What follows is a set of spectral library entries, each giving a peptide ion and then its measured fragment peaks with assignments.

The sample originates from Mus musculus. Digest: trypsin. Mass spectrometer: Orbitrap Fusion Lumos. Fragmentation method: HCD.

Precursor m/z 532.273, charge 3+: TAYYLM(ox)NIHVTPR
	136.0752, 100 "imm Y"
	136.0871, 5
	145.0968, 67 "a2"
	147.1124, 6
	152.0699, 7
	157.1331, 5
	171.1489, 9
	173.0913, 41 "b2"
	175.1183, 14 "y1"
	180.1018, 6
	187.1436, 6
	199.1426, 6
	201.0863, 6
	201.1227, 8 "int(VT)"
	207.1127, 18 "int(AY-CO)"
	223.1074, 6
	235.1080, 8 "int(AY)"
	242.1495, 5
	244.1651, 7
	249.1595, 10
	272.1719, 18 "y2"
	276.1650, 7
	288.2024, 7
	299.1393, 36 "int(YY-CO)"
	327.1330, 18 "int(YY)"
	336.1542, 8 "b3"
	373.2198, 37 "y3"
	375.1676, 7 "int(LM(ox)N)"
	375.2328, 6
	440.2166, 6 "int(YYL)"
	460.2572, 14 "y8-CH4SO++"
	472.2888, 27 "y4"
	488.2812, 8
	492.2568, 23 "y8++"
	516.8004, 23 "y9-CH4SO++"
	523.2703, 6
	544.2858, 6
	548.8018, 65 "y9++"
	598.3325, 20 "y10-CH4SO++"
	603.3074, 23
	609.3488, 61 "y5"
	621.8171, 6 "y10-NH3++"
	630.3309, 54 "y10++"
	672.3602, 8
	679.8638, 16 "y11-CH4SO++"
	680.3609, 17 "y11-CH4SO++ M+1"
	681.3522, 6
	703.3568, 6
	711.8610, 41 "y11++"
	716.3920, 16
	722.4290, 10 "y6"
	747.3809, 6 "y12++"
	810.4224, 5
	817.4448, 8
	836.4668, 29 "y7"
	868.4552, 6
	887.4439, 6
	919.5095, 18 "y8-CH4SO"
	920.4993, 8
	938.4727, 6
	983.5064, 21 "y8"
	1032.5791, 9
	1050.5106, 6
	1096.5874, 12 "y9"
Confidence: 0.99

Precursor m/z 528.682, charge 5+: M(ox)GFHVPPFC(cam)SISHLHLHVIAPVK
	217.1329, 11
	311.1595, 22
	343.1646, 11 "b6++"
	343.2337, 32 "y3"
	414.2710, 20 "y4"
	425.1914, 35 "b4-CH4SO"
	461.1950, 15 "a4"
	476.5735, 10
	489.1919, 63 "b4"
	496.2780, 11
	507.2321, 10
	507.3204, 10 "y9++"
	513.7841, 49
	513.8491, 11
	513.9619, 11
	514.0348, 93
	514.0991, 11
	514.2171, 11
	514.2853, 63
	516.0810, 9
	517.9775, 9
	524.2621, 24 "b5-CH4SO"
	543.2817, 32
	560.2624, 21 "a5"
	563.8560, 10 "y10++"
	570.6373, 9
	570.9794, 30 "y15+++"
	588.2568, 36 "b5"
	588.7809, 14
	593.2863, 10
	620.3381, 16
	626.4196, 15 "y6"
	632.8879, 8
	645.3208, 13
	652.3618, 47 "y17+++"
	652.5890, 8
	652.6925, 74 "y17+++ M+1"
	656.3661, 16
	659.3511, 12
	675.9022, 24 "y12++"
	684.4138, 14
	684.7159, 76 "y18+++"
	684.8418, 15
	684.8990, 14
	685.0414, 100
	699.8560, 9
	713.8514, 26
	732.4352, 10 "y13++"
	732.9474, 10
	742.3573, 8
	763.3747, 10
	763.4977, 11 "y7"
	763.8906, 16
	774.9176, 13
	775.9528, 18 "y14++"
	776.4586, 24 "y14++ M+1"
	799.3895, 9
	807.4185, 10
	820.4296, 9
	831.4767, 16
	855.4520, 18
	855.9605, 43 "y15++"
	929.5062, 11 "y16++"
	1013.6240, 9 "y9"
Confidence: 0.99

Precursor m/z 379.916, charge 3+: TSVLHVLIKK
	110.0712, 85 "imm H"
	116.0707, 22
	120.0808, 24
	123.1166, 19
	129.1019, 99 "y1-H2O"
	130.0644, 22
	130.0863, 44 "y1-NH3"
	132.0808, 11
	136.0754, 59
	141.1023, 15
	143.0815, 13
	147.1126, 60 "y1"
	158.0925, 10
	159.0920, 62
	159.1115, 38
	161.0921, 35 "a2"
	170.0600, 13
	175.1184, 79
	184.1332, 11
	185.1644, 12
	187.0878, 24
	187.1083, 20
	189.0868, 15 "b2"
	198.0583, 24
	199.1798, 26
	202.1069, 19
	209.1393, 17
	216.1225, 33
	218.1492, 27
	237.1337, 28
	242.1852, 11
	244.1182, 13
	251.1496, 20
	259.9093, 12
	262.1277, 44
	273.1566, 100
	275.1262, 18
	275.2073, 26 "y2"
	288.2020, 37
	317.2187, 19
	333.1926, 32
	350.2193, 42 "int(VLH)"
	356.1382, 20
	358.1714, 10
	369.2556, 40 "y6++"
	388.2918, 10 "y3"
	416.2278, 27
	421.2041, 10
	425.7965, 26 "y7++"
	437.2444, 16
	444.2228, 21
	454.2747, 17
	455.2050, 13
	463.3013, 28 "int(LHVL)"
	501.3759, 23 "y4"
	518.8467, 24 "y9++"
	533.2714, 36
	536.3190, 16
	600.4429, 30 "y5"
	646.3556, 26
	649.4020, 17
	672.3474, 21
	737.4970, 25 "y6"
	850.5879, 12 "y7"
Confidence: 0.99